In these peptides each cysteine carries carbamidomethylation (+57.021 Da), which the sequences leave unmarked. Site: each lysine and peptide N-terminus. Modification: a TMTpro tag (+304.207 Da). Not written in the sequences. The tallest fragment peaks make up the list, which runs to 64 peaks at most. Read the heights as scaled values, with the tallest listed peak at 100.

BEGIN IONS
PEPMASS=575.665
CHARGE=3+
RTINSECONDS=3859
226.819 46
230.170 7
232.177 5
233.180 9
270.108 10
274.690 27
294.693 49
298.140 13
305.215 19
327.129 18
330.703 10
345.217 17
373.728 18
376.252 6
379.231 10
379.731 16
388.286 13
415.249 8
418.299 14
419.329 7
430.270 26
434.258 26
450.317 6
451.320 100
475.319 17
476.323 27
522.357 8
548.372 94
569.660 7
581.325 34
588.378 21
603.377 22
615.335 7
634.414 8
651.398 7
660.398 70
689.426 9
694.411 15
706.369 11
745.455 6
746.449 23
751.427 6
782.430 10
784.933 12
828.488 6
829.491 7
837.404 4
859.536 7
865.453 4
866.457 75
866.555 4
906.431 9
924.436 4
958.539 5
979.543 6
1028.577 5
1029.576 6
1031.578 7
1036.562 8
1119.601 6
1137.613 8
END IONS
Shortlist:
#1 EFLGDIGTHK [very high]
Modifications: only the fixed ones
Chemical formula: C66[13C]14H127N15[15N]4O22
Intensity explained: 46%
Bonds covered: 9 of 9
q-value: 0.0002
From protein: Putative Flp pilus-assembly TadG-like N-terminal domain-containing protein (Bd0148, Q6MRD9)
Protein positions: 597-606
Measured neutral mass: 1723.973 Da
Ions assigned:
mz,ion
451.320,y(1)+
588.378,y(2)+
294.693,y(2)++
689.426,y(3)+
345.217,y(3)++
746.449,y(4)+
373.728,y(4)++
859.536,y(5)+
430.270,y(5)++
1031.578,y(7)+
434.258,b(1)+
581.325,b(2)+
694.411,b(3)+
751.427,b(4)+
866.457,b(5)+
979.543,b(6)+
1036.562,b(7)+
1137.613,b(8)+
1119.601,b(8)-H2O+
569.660,prec-H2O+++
305.215,cleaved tag

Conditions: The sample was obtained from Bdellovibrio bacteriovorus HD100. The sample: strain: HD100 and K-12 MG1655; material: cell pellet; genotype: wild type; medium: Ca/HEPES buffer. The protein sample was treated with trypsin for digestion. Data acquired on Orbitrap Fusion Lumos.